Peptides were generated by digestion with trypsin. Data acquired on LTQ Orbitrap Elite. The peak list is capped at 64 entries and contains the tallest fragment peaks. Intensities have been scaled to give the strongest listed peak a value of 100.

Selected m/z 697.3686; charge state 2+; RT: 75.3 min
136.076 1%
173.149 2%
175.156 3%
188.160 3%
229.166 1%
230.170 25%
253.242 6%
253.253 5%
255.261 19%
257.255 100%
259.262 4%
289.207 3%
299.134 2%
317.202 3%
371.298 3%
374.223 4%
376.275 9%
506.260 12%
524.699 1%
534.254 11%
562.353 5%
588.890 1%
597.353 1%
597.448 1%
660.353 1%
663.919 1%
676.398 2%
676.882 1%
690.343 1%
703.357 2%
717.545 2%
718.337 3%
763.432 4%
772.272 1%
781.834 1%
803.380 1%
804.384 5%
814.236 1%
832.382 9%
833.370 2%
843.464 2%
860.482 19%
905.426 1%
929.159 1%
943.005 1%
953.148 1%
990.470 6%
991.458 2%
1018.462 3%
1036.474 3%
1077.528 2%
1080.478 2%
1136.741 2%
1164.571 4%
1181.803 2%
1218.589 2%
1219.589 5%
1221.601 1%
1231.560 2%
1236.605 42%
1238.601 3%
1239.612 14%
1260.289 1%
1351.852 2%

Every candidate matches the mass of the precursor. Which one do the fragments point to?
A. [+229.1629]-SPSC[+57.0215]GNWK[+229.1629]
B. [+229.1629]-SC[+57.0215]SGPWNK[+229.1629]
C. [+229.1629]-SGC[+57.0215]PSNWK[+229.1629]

Selected: C, [+229.1629]-SGC[+57.0215]PSNWK[+229.1629]. The counts of b and y ions that match are 8 for A, 6 for B and 12 for C.

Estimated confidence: 99%
Fragment ions:
- y1 +K[+229.1629], 376.275
- y2 +W, 562.353
- y3 +N, 676.398
- y4 +S, 763.432
- y5 +P, 860.482
- y7 +GC[+57.0215], 1077.528
- b1 +[+229.1629]-S, 317.202
- b2 +G, 374.223
- b3 +C[+57.0215], 534.254
- b5 +PS, 718.337
- b6 +N, 832.382
- b7 +W, 1018.462
- a1, 289.207
- a3, 506.260
- a5, 690.343
- a6, 804.384
- a7, 990.470
- PSN internal, 299.134
- tag ion, 230.170